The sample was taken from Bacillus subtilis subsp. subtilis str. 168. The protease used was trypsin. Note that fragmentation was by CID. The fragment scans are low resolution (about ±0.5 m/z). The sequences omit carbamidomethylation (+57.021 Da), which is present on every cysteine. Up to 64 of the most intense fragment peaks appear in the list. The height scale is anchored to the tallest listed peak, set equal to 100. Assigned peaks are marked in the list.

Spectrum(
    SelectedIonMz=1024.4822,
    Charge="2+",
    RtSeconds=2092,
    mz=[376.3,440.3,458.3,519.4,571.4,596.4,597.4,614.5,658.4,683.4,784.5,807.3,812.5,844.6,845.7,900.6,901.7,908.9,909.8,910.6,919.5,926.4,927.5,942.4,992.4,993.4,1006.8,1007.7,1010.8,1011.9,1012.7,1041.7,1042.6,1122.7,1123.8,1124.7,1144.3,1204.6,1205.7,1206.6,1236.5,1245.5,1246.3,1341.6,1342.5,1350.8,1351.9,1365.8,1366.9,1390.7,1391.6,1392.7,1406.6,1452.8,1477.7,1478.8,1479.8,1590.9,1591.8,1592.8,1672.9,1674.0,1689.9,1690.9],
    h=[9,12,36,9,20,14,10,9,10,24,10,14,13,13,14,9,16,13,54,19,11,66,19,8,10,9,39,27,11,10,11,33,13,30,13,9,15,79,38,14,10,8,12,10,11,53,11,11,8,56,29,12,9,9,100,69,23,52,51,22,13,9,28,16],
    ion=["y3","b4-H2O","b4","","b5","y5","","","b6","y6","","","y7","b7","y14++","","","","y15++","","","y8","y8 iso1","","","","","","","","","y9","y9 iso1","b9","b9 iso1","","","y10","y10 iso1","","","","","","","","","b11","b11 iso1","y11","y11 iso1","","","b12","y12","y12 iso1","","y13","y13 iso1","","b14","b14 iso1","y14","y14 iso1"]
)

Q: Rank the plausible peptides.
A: MVKVISWYDNESGYSNR (99%)

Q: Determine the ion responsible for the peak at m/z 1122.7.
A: That's b9 at m/z 1122.7, in other words the first 9 residues (MVKVISWYD), charge 1+.

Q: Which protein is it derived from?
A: Glyceraldehyde-3-phosphate dehydrogenase 1 (gapA, P09124), residues 306 to 322.

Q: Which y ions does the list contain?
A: y3, y5, y6, y7, y8, y9, y10, y11, y12, y13, y14 and y15.

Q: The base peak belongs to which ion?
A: That's y12 at m/z 1477.7, in other words the last 12 residues (SWYDNESGYSNR), charge 1+.